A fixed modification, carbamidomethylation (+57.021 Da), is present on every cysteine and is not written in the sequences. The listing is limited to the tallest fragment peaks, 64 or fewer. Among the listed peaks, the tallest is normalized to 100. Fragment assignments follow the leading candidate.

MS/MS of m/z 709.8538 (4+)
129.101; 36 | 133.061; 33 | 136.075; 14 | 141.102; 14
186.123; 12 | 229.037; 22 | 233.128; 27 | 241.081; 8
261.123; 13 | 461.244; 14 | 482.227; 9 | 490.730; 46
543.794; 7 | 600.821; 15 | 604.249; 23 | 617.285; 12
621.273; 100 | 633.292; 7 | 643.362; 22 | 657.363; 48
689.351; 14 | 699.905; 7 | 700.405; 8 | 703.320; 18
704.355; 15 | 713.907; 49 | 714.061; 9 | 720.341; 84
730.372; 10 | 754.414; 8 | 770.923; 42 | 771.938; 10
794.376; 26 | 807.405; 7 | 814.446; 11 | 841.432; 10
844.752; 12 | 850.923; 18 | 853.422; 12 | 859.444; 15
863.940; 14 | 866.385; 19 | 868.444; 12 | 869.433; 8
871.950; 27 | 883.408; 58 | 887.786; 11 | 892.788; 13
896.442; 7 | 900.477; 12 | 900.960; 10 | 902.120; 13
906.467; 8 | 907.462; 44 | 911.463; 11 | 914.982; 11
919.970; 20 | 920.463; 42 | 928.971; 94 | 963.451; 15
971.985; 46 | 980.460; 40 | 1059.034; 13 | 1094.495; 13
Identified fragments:
133.061: y1
461.244: y4
621.273: y5
720.341: y6
883.408: y7
980.460: y8
490.730: y8++
1094.495: y10
186.123: b2
617.285: b6
730.372: b7
543.794: b10++
600.821: b11++
657.363: b12++
713.907: b13++
770.923: b14++
814.446: b15++
871.950: b16++
900.477: b17++
928.971: b18++
1059.034: b20++
844.752: b23+++
868.444: b24+++
902.120: b25+++
604.249: y5-NH3
703.320: y6-NH3
866.385: y7-NH3
963.451: y8-NH3
482.227: y8-NH3++
919.970: b18-H2O++
920.463: b18-NH3++
233.128: int. PY-CO
261.123: int. PY
136.075: immonium Y
Sequence: KGSNTELTVRNIINSDGGPYVCRATN (firm, 99%)
Calculated mass: 2835.3934 Da; Mass error: -2.6 ppm; Matched intensity: 68%; Cleavages seen: 19 of 25; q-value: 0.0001; Source protein: Neural cell adhesion molecule 2 (NCAM2, O15394); Taxon: Homo sapiens; Residues whose order the peaks leave open: K1-G2, S3-E6, T8-R10

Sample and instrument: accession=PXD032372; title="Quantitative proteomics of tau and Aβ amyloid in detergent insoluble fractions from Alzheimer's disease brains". This one is from Homo sapiens. Sample conditions: material: frontal cortex; clinical group: Alzheimer's disease. The proteins underwent Lys-N digestion. Instrument: Orbitrap Eclipse, HCD.